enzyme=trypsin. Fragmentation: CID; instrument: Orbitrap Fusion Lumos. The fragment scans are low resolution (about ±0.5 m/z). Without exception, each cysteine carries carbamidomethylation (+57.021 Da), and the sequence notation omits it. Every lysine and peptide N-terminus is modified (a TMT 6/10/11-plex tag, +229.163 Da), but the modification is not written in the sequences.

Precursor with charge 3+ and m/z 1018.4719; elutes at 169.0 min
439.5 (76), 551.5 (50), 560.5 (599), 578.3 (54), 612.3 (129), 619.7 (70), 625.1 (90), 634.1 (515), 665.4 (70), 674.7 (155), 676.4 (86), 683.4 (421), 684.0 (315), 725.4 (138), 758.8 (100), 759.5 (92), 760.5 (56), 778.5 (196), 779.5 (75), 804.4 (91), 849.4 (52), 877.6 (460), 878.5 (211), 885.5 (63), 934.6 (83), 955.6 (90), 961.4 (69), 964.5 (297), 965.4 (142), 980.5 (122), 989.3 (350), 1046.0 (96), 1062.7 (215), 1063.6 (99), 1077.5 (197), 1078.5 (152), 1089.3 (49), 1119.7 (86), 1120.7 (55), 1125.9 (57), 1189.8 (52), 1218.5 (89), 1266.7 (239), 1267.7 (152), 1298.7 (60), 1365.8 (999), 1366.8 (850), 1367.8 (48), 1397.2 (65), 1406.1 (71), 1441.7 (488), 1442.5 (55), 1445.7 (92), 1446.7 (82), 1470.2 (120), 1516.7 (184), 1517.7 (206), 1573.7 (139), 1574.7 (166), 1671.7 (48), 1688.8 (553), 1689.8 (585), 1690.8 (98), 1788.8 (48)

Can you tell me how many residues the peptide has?
Peptide length = 27 residues.

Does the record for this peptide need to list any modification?
None to report.

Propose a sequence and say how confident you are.
CSTSLVGQGFVPDGDQVLCQGCSQAGP (prob. 0.99)

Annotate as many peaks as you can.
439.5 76 unassigned
551.5 50 unassigned
560.5 599 b9++
578.3 54 b3
612.3 129 unassigned
619.7 70 unassigned
625.1 90 unassigned
634.1 515 b10++
665.4 70 b4
674.7 155 unassigned
676.4 86 y7
683.4 421 b11++
684.0 315 unassigned
725.4 138 unassigned
758.8 100 unassigned
759.5 92 unassigned
760.5 56 unassigned
778.5 196 b5
779.5 75 b5 iso1
804.4 91 y8
849.4 52 unassigned
877.6 460 b6
878.5 211 b6 iso1
885.5 63 y17-H2O++
934.6 83 b7
955.6 90 unassigned
961.4 69 unassigned
964.5 297 y9
965.4 142 y9 iso1
980.5 122 unassigned
989.3 350 b17++
1046.0 96 b18++
1062.7 215 b8
1063.6 99 b8 iso1
1077.5 197 y10
1078.5 152 y10 iso1
1089.3 49 unassigned
1119.7 86 b9
1120.7 55 b9 iso1
1125.9 57 b19++
1189.8 52 b20++
1218.5 89 b21++
1266.7 239 b10
1267.7 152 b10 iso1
1298.7 60 unassigned
1365.8 999 b11
1366.8 850 b11 iso1
1367.8 48 unassigned
1397.2 65 unassigned
1406.1 71 unassigned
1441.7 488 unassigned
1442.5 55 unassigned
1445.7 92 b12-NH3
1446.7 82 b12-NH3 iso1
1470.2 120 unassigned
1516.7 184 unassigned
1517.7 206 unassigned
1573.7 139 y15-H2O
1574.7 166 y15-NH3
1671.7 48 y16-NH3
1688.8 553 y16
1689.8 585 y16 iso1
1690.8 98 unassigned
1788.8 48 unassigned

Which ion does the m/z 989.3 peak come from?
That's b17++ at m/z 989.3, in other words the first 17 residues (CSTSLVGQGFVPDGDQV), charge 2+.

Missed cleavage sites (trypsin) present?
Zero missed sites.

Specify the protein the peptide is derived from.
Four and a half LIM domains protein 3 (FHL3, Q13643), residues 254 to 280.

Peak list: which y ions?
y7, y8, y9, y10 and y16.